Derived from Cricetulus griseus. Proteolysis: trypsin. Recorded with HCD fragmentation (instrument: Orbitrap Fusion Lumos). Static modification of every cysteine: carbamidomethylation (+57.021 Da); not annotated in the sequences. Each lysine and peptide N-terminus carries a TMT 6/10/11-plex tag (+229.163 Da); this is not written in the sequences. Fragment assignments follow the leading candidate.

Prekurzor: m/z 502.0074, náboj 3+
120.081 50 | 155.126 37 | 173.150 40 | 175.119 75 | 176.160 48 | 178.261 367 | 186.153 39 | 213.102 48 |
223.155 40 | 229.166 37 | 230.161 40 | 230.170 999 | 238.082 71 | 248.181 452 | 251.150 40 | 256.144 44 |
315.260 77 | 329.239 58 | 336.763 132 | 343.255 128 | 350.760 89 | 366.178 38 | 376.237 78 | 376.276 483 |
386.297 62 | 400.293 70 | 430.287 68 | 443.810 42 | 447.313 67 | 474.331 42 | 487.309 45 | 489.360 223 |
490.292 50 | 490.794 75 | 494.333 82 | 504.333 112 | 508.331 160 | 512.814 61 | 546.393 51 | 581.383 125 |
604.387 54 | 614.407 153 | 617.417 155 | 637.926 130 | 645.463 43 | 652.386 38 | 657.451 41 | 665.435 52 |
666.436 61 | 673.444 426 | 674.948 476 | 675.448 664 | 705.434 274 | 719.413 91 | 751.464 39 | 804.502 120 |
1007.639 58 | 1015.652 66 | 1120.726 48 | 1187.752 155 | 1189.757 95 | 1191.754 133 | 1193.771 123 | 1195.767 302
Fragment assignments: 376.276: y1 +K, 489.360: y2 +L, 705.434: y4 +SE, 804.502: y5 +V, 581.383: y6^2+ +K, 343.255: b1 +L, 350.760: b2^2+ +K, 400.293: b3^2+ +V, 443.810: b4^2+ +S, 1015.652: b5 +E, 508.331: b5^2+, 315.260: a1, 230.170: whole tag
Likeliest peptide: LKVSELK
P(correct): 99%
Mods: only the fixed ones | Elemental formula: C61[13C]12H129N12[15N]3O17 | Cleavages seen: 6 of 6 | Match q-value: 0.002 | Measured neutral mass: 1503.000 Da | Order not fixed by the main ion series: none